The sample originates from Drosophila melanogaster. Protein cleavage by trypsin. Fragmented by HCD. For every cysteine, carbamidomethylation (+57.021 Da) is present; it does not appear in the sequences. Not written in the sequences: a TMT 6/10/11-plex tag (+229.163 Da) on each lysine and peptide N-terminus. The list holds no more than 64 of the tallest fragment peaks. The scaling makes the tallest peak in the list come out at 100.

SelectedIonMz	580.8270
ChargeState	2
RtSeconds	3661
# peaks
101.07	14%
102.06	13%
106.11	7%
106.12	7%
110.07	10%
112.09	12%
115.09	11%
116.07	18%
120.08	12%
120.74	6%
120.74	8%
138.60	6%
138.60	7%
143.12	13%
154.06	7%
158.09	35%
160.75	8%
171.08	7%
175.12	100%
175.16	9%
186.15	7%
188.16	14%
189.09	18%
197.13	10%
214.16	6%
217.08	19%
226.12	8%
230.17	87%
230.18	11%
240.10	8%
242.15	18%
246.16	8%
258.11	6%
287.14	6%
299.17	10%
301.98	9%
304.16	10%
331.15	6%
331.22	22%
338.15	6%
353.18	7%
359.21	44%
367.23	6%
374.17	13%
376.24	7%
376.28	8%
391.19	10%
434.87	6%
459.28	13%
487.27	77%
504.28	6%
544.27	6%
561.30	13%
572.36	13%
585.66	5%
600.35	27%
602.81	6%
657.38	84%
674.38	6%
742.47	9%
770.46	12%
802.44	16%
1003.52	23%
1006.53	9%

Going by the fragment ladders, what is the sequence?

Neutral mass 1159.639 Da (precursor m/z 580.8270, 2+).

For the y series, read from the C-terminus and start from water plus a proton (19.018):
y1 175.12: +156.10 = R
y2 304.16: +129.04 = E
y3 391.19: +87.03 = S
y4 504.28: +113.09 = L/I
y5 561.30: +57.02 = G
y6 674.38: +113.08 = L/I
y7 802.44: +128.06 = Q
From the last y ion to the intact peptide (MH+): 358.21 = E with the terminal +229.16

Take a proton (1.007) as the start and read the b series from the N-terminus:
b1 359.21: +358.20 = E with the terminal +229.16
b2 487.27: +128.06 = Q
b3 600.35: +113.08 = L/I
b4 657.38: +57.03 = G
b5 770.46: +113.08 = L/I
The last b ion falls 372.18 short of MH+ minus water, which corresponds to a mass that would fit W + W

We match the spectrum to EQLGISER, calculated mass 1159.640 Da. The steps do not tell L from I, so the letters chosen there are not shown by the ladders.

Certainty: near certain, 99%
Annotation:
m/z 175.12: y1+
m/z 230.17: tag ion
m/z 657.38: b4+
m/z 487.27: b2+
m/z 359.21: b1+
m/z 158.09: y1-NH3+
m/z 600.35: b3+
m/z 331.22: a1+
m/z 217.08: int SE
m/z 189.09: int SE-CO
m/z 242.15: int QL
m/z 802.44: y7+
m/z 101.07: imm(Q)
m/z 561.30: y5+
m/z 374.17: y3-NH3+
m/z 102.06: imm(E)
m/z 459.28: a2+
m/z 572.36: a3+
m/z 112.09: imm(R-NH3)
m/z 770.46: b5+
m/z 299.17: int QLG
m/z 391.19: y3+
m/z 304.16: y2+
m/z 742.47: a5+
m/z 544.27: y5-NH3+
m/z 674.38: y6+
m/z 287.14: y2-NH3+
m/z 214.16: int QL-CO
m/z 504.28: y4+